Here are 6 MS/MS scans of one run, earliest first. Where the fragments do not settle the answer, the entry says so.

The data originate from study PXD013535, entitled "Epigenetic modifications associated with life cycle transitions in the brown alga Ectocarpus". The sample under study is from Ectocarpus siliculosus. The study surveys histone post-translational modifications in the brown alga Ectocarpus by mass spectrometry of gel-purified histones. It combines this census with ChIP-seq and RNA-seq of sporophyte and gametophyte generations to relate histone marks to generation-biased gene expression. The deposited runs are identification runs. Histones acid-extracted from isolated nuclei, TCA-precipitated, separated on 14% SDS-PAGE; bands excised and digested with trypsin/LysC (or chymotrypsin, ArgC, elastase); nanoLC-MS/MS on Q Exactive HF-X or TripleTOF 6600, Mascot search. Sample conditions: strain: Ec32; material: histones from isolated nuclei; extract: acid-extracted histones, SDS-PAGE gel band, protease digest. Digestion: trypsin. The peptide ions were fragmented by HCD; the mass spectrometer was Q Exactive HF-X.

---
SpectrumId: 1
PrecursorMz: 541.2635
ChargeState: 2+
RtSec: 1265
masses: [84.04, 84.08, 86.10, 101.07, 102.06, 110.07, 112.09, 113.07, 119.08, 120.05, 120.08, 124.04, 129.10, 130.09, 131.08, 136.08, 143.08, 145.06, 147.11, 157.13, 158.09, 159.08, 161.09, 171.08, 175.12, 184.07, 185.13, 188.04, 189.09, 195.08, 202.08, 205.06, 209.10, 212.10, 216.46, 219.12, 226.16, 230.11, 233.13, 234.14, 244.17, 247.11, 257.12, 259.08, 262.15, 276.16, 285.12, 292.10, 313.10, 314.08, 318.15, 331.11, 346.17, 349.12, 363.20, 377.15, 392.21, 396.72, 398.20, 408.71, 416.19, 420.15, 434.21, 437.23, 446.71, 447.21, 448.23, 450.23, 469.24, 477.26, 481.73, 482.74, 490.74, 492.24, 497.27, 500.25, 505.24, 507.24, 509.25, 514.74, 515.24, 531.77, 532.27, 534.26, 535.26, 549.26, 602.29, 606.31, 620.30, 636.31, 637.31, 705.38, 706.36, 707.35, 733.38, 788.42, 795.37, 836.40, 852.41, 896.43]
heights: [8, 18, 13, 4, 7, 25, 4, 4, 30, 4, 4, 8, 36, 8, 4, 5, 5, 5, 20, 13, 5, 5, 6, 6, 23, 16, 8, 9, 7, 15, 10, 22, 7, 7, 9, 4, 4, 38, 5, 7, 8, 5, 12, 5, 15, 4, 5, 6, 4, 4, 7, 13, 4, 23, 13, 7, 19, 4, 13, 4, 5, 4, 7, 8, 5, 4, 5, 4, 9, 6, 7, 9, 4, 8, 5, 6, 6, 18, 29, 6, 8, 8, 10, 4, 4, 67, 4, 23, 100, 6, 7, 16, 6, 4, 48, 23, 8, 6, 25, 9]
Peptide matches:
* TQM[Oxidation]VVDGTSK, 99%
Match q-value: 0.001
Protein: Glyceraldehyde-3-phosphate dehydrogenase (GAP, D7FSU9)
Protein positions: 226-235
Precursor neutral mass: 1080.512 Da
Peak assignments: imm. Q-NH3 (84.04), imm. K-NH3 (84.08), imm. Q (101.07), y1-H2O (129.10), y1-NH3 (130.09), y1 (147.11), b2-H2O (212.10), b2 (230.11), y2 (234.14), b3 (377.15), y4 (392.21), y9-H2O++ (481.73), y9++ (490.74), y5 (507.24), y6 (606.31), y7 (705.38), y8-CH4SO (788.42), y8 (852.41)

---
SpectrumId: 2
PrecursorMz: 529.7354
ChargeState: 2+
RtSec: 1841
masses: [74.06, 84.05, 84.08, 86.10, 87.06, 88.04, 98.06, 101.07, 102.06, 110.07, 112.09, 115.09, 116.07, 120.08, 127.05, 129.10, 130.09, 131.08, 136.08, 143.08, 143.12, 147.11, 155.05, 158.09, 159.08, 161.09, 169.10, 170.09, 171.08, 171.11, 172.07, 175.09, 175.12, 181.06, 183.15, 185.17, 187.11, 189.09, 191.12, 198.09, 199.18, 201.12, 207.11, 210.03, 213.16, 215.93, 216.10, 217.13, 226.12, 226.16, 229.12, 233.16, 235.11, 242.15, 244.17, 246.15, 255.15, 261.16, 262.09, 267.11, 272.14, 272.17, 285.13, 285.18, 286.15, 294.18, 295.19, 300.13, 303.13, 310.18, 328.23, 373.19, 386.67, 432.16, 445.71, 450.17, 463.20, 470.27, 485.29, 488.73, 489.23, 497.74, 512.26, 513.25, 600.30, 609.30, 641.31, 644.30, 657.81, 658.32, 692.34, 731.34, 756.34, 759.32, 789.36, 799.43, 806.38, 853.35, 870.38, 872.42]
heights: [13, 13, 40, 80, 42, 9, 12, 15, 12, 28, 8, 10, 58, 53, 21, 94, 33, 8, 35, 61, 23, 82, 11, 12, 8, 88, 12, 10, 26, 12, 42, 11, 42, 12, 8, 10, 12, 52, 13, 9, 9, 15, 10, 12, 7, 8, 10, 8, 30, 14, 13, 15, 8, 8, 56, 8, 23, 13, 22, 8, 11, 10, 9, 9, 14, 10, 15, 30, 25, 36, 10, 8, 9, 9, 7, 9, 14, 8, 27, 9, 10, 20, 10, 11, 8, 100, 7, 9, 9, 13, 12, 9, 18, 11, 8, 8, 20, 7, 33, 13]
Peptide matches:
* STNM[Oxidation]PW[Oxidation]YK, 65%
* STNM[Oxidation]P[Oxidation]WYK, 10%
* something else, 25%
Precursor neutral mass: 1057.456 Da
Peak assignments for the first candidate: imm. T (74.06), imm. K-NH3 (84.08), imm. N (87.06), y1-H2O (129.10), y1-NH3 (130.09), imm. Y (136.08), y1 (147.11), a2 (161.09), b2-H2O (171.08), b2 (189.09), b3 (303.13), y2 (310.18), b4-H2O (432.16), b4 (450.17), internal PW[Oxidation]Y (463.20), p-CH4SO++ (497.74), y4 (609.30), y5-CH4SO (692.34), y5 (756.34), y6-CH4SO (806.38), y6-NH3 (853.35), y6 (870.38)

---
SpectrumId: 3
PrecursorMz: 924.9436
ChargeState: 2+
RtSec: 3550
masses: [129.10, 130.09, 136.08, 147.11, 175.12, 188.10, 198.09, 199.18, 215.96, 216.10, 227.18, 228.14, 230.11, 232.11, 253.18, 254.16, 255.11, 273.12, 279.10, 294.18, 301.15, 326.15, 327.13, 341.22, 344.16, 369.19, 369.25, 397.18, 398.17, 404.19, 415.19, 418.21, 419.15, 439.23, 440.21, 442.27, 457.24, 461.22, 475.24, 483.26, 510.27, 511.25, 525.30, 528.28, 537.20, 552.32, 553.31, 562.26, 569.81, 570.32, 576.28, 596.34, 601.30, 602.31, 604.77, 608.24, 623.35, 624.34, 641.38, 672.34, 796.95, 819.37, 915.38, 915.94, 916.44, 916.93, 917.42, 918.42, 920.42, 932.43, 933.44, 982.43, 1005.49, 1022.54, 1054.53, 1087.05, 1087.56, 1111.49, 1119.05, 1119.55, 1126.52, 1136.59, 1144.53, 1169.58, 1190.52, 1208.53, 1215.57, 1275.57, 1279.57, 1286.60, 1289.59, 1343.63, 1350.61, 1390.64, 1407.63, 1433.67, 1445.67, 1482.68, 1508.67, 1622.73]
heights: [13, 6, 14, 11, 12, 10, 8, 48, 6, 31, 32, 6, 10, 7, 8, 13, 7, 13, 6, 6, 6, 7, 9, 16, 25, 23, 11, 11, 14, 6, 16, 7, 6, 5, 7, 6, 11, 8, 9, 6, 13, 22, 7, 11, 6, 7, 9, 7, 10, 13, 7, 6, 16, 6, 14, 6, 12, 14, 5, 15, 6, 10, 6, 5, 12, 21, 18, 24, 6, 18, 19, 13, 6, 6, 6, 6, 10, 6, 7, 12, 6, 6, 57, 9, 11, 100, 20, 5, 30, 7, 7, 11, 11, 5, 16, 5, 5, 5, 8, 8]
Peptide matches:
* LINTGAAPEYM[Dioxidation]AYQFK, 85%
* something else, 15%
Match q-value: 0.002
Protein: Glyceraldehyde-3-phosphate dehydrogenase (GAP, D7FSU9)
Protein positions: 74-89
Precursor neutral mass: 1847.873 Da
Peak assignments: y1-H2O (129.10), y1-NH3 (130.09), imm. Y (136.08), y1 (147.11), a2 (199.18), b2 (227.18), internal TGA (230.11), internal NTG-H2O (255.11), internal NTG (273.12), y2 (294.18), internal TGAA (301.15), b3 (341.22), internal NTGA (344.16), b4 (442.27), b6-H2O (552.32), b6 (570.32), y9++ (604.77), b7-H2O (623.35), b7-NH3 (624.34), y6 (819.37), p-H2O++ (915.94), p-NH3++ (916.44), y7 (982.43), y8 (1111.49), y9-H2O (1190.52), y9 (1208.53), y10 (1279.57), y11 (1350.61), y12 (1407.63), y13 (1508.67), y14 (1622.73)

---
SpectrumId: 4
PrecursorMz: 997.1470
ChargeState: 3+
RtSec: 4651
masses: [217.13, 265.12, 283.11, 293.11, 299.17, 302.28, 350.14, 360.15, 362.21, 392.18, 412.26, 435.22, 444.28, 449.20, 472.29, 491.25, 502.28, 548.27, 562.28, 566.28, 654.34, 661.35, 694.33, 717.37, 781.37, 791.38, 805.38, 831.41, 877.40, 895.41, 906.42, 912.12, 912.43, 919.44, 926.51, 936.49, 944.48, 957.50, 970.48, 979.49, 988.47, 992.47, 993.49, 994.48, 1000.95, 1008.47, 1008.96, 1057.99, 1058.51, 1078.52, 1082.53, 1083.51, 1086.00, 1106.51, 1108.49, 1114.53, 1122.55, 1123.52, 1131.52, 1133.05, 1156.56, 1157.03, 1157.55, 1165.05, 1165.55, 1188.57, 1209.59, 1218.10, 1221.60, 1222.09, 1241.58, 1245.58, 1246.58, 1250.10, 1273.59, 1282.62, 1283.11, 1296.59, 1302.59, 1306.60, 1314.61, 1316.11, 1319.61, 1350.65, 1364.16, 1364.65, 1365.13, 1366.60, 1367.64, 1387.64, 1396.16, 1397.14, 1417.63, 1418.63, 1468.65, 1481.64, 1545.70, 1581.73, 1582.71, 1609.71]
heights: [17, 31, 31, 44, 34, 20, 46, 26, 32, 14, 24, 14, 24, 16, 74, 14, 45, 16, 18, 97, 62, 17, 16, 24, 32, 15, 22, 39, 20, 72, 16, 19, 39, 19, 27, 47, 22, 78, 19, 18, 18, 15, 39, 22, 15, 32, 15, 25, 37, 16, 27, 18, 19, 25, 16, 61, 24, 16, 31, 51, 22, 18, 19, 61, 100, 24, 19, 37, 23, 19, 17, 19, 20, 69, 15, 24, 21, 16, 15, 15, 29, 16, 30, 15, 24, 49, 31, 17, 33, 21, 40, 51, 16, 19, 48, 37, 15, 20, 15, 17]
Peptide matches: unidentified
Precursor neutral mass: 2988.419 Da

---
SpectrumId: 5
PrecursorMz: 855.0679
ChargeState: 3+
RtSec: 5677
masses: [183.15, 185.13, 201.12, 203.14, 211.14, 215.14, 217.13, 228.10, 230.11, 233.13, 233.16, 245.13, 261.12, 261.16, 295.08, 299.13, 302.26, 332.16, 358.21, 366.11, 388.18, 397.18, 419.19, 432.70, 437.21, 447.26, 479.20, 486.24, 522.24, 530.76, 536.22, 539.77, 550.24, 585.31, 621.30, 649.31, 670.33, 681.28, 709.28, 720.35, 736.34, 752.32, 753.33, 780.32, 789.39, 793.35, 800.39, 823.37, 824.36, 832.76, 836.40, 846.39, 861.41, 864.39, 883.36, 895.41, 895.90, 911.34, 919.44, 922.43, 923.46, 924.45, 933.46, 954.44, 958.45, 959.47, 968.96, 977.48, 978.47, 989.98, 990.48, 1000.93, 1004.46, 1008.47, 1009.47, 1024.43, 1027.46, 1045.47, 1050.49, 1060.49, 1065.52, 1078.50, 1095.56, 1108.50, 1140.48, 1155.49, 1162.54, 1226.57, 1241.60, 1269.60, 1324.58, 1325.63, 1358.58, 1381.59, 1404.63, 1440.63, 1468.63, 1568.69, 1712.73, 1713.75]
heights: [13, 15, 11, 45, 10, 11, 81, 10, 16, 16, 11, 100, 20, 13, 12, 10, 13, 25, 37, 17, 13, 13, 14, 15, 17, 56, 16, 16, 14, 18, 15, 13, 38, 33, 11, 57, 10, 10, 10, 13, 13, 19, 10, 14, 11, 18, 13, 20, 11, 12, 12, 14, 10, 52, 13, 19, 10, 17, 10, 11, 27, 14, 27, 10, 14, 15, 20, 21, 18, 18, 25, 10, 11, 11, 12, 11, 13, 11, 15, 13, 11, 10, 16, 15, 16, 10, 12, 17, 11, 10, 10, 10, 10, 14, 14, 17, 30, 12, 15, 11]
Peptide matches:
* LAMM[Dioxidation]AVSGALTQMAM[Oxidation]FGHGYPFLA, 50%
* LAM[Dioxidation]MAVSGALTQMAM[Oxidation]FGHGYPFLA, 40%
Protein: Light harvesting complex protein (LHCP30, D7FQJ9)
Protein positions: 180-203
Precursor neutral mass: 2562.182 Da
Peak assignments for the first candidate: b2 (185.13), y2 (203.14), internal PFL (358.21), internal AMM[Dioxidation] (366.11), y4 (447.26), b4 (479.20), a5 (522.24), b5 (550.24), b6 (649.31), b7 (736.34), b8 (793.35), a9 (836.40), b9-H2O (846.39), y8 (861.41), b9 (864.39), b10-H2O (959.47), b10 (977.48), y11 (1226.57), y13-NH3 (1468.63), y14-H2O (1568.69)

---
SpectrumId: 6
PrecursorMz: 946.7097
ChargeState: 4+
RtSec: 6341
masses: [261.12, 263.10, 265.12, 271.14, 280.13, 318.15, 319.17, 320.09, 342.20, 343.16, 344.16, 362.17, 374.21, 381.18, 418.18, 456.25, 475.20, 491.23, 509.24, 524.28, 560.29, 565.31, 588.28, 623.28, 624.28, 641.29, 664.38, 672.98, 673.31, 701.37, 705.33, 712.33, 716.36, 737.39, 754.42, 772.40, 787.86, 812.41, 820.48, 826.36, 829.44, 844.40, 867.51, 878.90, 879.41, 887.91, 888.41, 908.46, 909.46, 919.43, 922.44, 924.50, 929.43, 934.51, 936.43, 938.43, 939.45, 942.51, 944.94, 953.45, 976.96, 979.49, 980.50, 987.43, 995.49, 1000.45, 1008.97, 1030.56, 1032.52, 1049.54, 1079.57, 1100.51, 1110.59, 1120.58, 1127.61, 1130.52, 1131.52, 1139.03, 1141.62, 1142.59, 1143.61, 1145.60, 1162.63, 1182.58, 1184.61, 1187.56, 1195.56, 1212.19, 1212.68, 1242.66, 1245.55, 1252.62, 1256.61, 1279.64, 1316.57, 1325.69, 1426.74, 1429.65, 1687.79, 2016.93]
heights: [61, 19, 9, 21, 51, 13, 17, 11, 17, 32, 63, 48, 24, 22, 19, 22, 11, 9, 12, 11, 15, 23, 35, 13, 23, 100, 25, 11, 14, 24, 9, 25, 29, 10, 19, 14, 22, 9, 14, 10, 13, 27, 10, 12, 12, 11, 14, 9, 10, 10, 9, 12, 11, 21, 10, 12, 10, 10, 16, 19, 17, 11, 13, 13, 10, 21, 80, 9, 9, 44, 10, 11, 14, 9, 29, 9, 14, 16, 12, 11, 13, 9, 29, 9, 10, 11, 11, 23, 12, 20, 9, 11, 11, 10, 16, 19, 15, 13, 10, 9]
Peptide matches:
* AAQM[Oxidation]GILAMM[Dioxidation]IHEEISNQPYIINDLLNAPYTFN, 55%
* AAQM[Oxidation]GILAM[Dioxidation]MIHEEISNQPYIINDLLNAPYTFN, 30%
* something else, 15%
Protein: Light harvesting complex protein (LHCP7, D8LJH9)
Protein positions: 74-106
Precursor neutral mass: 3782.810 Da
Peak assignments for the first candidate: y2-NH3 (263.10), b3 (271.14), y2 (280.13), internal M[Oxidation]GI (318.15), internal DLL (342.20), internal IND (343.16), internal PYT-H2O (344.16), internal PYT (362.17), internal PYI (374.21), y3 (381.18), b4 (418.18), internal IIND (456.25), b5 (475.20), internal IHEE (509.24), b6-CH4SO (524.28), a6 (560.29), b6 (588.28), y5-H2O (623.28), y5-NH3 (624.28), y5 (641.29), b7 (701.37), y6 (712.33), internal PYIIND (716.36), b8 (772.40), b14++ (787.86), y7 (826.36), b15++ (844.40), b16-H2O++ (878.90), b16-NH3++ (879.41), b16++ (887.91), b16++ isotope (888.41), y8-NH3 (922.44), b17-NH3++ (936.43), y8 (939.45), b17++ (944.94), b18-NH3++ (1000.45), b18++ (1008.97), b20-NH3++ (1130.52), b20++ (1139.03), b21++ (1195.56), b12-CH4SO (1252.62), b15 (1687.79), b18 (2016.93)